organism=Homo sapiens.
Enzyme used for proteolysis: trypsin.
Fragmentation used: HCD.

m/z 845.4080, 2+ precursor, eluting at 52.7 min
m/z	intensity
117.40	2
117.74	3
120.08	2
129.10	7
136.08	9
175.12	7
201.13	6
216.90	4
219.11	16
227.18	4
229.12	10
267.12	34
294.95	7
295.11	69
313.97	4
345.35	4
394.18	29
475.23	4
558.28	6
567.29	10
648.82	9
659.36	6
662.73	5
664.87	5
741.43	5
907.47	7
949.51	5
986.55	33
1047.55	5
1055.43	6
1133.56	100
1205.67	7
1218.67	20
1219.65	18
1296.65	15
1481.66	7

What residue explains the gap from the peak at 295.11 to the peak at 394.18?
With a residue mass of 99.07, valine (V) matches the gap of 99.07.

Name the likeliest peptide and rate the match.
YMVYPQ[Deamidated]TFALNADR
Match probability: 0.99

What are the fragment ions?
120.08 → Imm-F
136.08 → Imm-Y
175.12 → y_1
219.11 → internal FA
267.12 → a_2
295.11 → b_2
394.18 → b_3
475.23 → y_4
558.28 → y_10-H2O²⁺
567.29 → y_10²⁺
648.82 → y_11²⁺
659.36 → y_6
907.47 → y_8
1133.56 → y_10
1296.65 → y_11

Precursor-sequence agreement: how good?
The deviation from the calculated m/z of 845.4007 is +8.6 ppm.

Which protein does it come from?
Large ribosomal subunit protein mL65 (MRPS30, Q9NP92), residues 91 to 104.

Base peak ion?
Assignment for m/z 1133.56: y_10, i.e. the last 10 residues (PQTFALNADR), charge 1+.